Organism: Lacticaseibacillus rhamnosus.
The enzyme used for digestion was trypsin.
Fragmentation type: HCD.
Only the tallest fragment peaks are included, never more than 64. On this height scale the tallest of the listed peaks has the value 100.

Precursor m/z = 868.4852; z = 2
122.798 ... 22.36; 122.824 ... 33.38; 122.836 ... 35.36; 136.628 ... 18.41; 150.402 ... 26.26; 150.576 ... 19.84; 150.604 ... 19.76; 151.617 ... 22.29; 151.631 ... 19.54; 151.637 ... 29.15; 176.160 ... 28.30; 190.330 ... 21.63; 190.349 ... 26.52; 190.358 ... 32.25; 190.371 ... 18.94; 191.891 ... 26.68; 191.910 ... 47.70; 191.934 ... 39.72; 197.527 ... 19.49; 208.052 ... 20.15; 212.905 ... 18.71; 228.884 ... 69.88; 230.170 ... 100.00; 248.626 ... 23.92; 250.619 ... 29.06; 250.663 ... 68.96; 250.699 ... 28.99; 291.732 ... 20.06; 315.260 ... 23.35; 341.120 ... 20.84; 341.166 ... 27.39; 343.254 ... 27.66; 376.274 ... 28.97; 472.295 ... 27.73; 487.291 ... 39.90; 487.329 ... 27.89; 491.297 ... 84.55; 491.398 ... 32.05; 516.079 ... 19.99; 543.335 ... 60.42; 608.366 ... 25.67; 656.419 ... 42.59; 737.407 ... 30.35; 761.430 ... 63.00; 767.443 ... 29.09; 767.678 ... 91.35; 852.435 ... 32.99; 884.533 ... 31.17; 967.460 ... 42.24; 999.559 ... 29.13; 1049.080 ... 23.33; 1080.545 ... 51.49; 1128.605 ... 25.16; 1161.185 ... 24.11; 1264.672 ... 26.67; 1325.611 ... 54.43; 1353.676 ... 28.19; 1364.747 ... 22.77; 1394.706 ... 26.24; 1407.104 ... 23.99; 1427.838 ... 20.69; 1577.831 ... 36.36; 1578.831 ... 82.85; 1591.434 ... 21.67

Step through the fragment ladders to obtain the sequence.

The neutral mass of the precursor (m/z 868.4852, 2+) is 1734.956 Da.

Starting from water plus a proton (19.018), the y series reads from the C-terminus:
y1 376.274: +357.256 = K(+229.16)
y3 608.366: +232.092 = tentatively M + T, order unknown
y4 737.407: +129.041 = E
y5 852.435: +115.028 = D
y6 967.460: +115.025 = D
y7 1080.545: +113.085 = L/I
y9 1264.672: +184.127 = tentatively A + L/I, order unknown
Difference between MH+ and the last y ion: 471.29 = tentatively E + L/I, after taking off the terminal +229.16, order unknown

Here is the b series, read from the N-terminus and starting from a proton (1.007):
b1 343.254: +342.247 = L/I with the terminal +229.16
b2 472.295: +129.041 = E
b3 543.335: +71.040 = A
b4 656.419: +113.084 = L/I
b6 884.533: +228.114 = tentatively D + L/I, or E + V, order unknown
b7 999.559: +115.026 = D
b8 1128.605: +129.046 = E
Remainder from the last b ion to MH+ minus water: 589.35 = a gap that this step does not resolve

The steps fix (tmt)-LEALLDDE(232.092 Da)K(tmt), where a mass stands for residues that they leave open. Mass does not tell L from I, so L stands for either.

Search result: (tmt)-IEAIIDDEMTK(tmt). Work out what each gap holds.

The gap of 232.092 is MT, calculated 232.088.
Total: 1734.948 Da calculated, 1734.956 Da from the precursor.

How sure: very strong
Matched peaks: {"376.274": "y1", "608.366": "y3", "737.407": "y4", "852.435": "y5", "967.460": "y6", "1080.545": "y7", "1264.672": "y9", "343.254": "b1", "472.295": "b2", "543.335": "b3", "656.419": "b4", "884.533": "b6", "999.559": "b7", "1128.605": "b8", "315.260": "a1", "230.170": "whole tag"}